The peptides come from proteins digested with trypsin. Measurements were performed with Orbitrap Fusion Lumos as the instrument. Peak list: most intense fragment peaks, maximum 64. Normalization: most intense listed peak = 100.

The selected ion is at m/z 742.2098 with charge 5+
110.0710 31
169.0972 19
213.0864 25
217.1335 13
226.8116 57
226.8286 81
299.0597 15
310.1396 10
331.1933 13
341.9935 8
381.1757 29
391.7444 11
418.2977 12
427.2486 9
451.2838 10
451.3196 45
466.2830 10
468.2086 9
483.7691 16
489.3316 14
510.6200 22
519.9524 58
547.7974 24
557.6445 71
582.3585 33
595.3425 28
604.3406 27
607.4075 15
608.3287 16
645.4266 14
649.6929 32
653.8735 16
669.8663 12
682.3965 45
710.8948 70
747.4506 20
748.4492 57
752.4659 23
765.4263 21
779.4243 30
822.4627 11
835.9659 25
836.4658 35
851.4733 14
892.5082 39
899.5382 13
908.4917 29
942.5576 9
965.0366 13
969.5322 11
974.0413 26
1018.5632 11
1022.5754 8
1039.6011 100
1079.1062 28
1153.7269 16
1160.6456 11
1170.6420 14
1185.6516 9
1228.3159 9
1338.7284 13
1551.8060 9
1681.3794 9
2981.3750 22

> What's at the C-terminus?
That is arginine (R).

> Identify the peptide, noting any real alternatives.
(+304.21)-LAPEHNQIVNHLIYPIPDPAMPFLGVHLTR
Confidence: 99%

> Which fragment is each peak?
1039.6011 y9; 557.6445 b12+++; 710.8948 b10++; 519.9524 b11+++; 682.3965 y6; 892.5082 b13++; 836.4658 b12++ 13C; 649.6929 b14+++; 110.0710 imm. H; 779.4243 b11++; 381.1757 int(PDPA); 595.3425 b13+++; 1079.1062 b16++; 604.3406 b8++; 974.0413 b14++; 213.0864 int(PD); 835.9659 b12++; 547.7974 b7++; 169.0972 int(AP); 653.8735 b9++; 483.7691 b6++; 489.3316 b2; 1170.6420 y10; 1338.7284 y12; 965.0366 b14-H2O++; 669.8663 y12++; 418.2977 b1; 310.1396 int(PDP); 942.5576 y8

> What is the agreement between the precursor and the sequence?
m/z (calc) = 742.2101; error = -0.4 ppm.

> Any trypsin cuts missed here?
None were missed.

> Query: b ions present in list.
b1, b2, b6, b7, b8, b9, b10, b11, b12, b13, b14 and b16.

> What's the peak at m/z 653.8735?
It is b9++ at m/z 653.8735: the first 9 residues (LAPEHNQIV), charge 2+.